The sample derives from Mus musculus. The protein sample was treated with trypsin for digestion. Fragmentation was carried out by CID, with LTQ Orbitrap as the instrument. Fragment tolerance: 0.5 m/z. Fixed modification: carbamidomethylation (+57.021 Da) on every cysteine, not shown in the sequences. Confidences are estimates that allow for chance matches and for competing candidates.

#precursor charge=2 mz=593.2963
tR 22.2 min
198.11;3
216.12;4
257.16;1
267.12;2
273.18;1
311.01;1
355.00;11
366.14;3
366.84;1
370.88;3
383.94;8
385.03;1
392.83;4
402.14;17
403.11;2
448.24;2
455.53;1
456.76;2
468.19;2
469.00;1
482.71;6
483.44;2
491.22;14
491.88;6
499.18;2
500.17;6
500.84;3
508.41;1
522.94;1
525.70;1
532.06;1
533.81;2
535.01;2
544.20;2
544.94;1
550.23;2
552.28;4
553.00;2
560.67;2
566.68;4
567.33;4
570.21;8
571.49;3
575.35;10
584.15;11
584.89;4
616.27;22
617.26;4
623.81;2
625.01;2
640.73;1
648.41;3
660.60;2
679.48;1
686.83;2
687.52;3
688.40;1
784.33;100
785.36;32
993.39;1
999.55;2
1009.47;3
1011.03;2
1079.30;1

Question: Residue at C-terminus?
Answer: Arginine, written R.

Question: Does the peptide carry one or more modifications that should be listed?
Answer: Negative.

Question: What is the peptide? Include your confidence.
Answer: VSSQPAPSQER
Estimated confidence: 99%

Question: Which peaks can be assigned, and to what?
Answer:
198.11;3 [unassigned]
216.12;4 [unassigned]
257.16;1 [unassigned]
267.12;2 [unassigned]
273.18;1 [unassigned]
311.01;1 [unassigned]
355.00;11 [unassigned]
366.14;3 [unassigned]
366.84;1 [unassigned]
370.88;3 [unassigned]
383.94;8 [unassigned]
385.03;1 [unassigned]
392.83;4 [y7++]
402.14;17 [b4+]
403.11;2 [b4+ 13C]
448.24;2 [unassigned]
455.53;1 [unassigned]
456.76;2 [y8++]
468.19;2 [unassigned]
469.00;1 [unassigned]
482.71;6 [unassigned]
483.44;2 [unassigned]
491.22;14 [y9-H2O++]
491.88;6 [unassigned]
499.18;2 [unassigned]
500.17;6 [y9++]
500.84;3 [unassigned]
508.41;1 [unassigned]
522.94;1 [unassigned]
525.70;1 [unassigned]
532.06;1 [unassigned]
533.81;2 [unassigned]
535.01;2 [unassigned]
544.20;2 [unassigned]
544.94;1 [unassigned]
550.23;2 [unassigned]
552.28;4 [b6-H2O+]
553.00;2 [unassigned]
560.67;2 [unassigned]
566.68;4 [unassigned]
567.33;4 [unassigned]
570.21;8 [b6+]
571.49;3 [unassigned]
575.35;10 [unassigned]
584.15;11 [prec-H2O++]
584.89;4 [unassigned]
616.27;22 [y5+]
617.26;4 [y5+ 13C]
623.81;2 [unassigned]
625.01;2 [unassigned]
640.73;1 [unassigned]
648.41;3 [unassigned]
660.60;2 [unassigned]
679.48;1 [unassigned]
686.83;2 [unassigned]
687.52;3 [unassigned]
688.40;1 [unassigned]
784.33;100 [y7+]
785.36;32 [y7+ 13C]
993.39;1 [unassigned]
999.55;2 [y9+]
1009.47;3 [unassigned]
1011.03;2 [unassigned]
1079.30;1 [unassigned]